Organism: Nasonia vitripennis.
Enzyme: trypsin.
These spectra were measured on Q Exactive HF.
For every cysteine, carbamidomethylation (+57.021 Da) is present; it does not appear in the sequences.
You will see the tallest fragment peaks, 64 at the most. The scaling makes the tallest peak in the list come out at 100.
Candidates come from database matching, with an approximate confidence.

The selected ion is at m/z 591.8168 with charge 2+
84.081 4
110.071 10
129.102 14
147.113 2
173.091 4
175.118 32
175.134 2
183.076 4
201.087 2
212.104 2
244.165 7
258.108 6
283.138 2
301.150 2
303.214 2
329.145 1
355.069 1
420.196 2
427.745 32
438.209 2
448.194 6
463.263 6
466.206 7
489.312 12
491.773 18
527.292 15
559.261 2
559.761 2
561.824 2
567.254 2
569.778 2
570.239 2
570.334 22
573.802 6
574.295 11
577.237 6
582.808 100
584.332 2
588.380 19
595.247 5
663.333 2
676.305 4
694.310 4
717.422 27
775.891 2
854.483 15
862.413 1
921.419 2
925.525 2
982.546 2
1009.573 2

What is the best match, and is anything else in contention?
EAGAHEVSVKR
Chance of being right: 0.99
Could also be: none found

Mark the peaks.
84.08 is imm. K-NH3; 110.07 is imm. H; 173.09 is a(2); 175.12 is y(1); 183.08 is b(2)-H2O; 201.09 is b(2); 258.11 is b(3); 301.15 is a(4); 303.21 is y(2); 329.15 is b(4); 427.75 is y(7)++; 438.21 is a(5); 448.19 is b(5)-H2O; 463.26 is y(8)++; 466.21 is b(5); 489.31 is y(4); 491.77 is y(9)++; 527.29 is y(10)++; 567.25 is a(6); 577.24 is b(6)-H2O; 582.81 is prec-H2O++; 588.38 is y(5); 595.25 is b(6); 676.31 is b(7)-H2O; 694.31 is b(7); 717.42 is y(6); 854.48 is y(7); 862.41 is b(9)-H2O; 925.53 is y(8); 982.55 is y(9)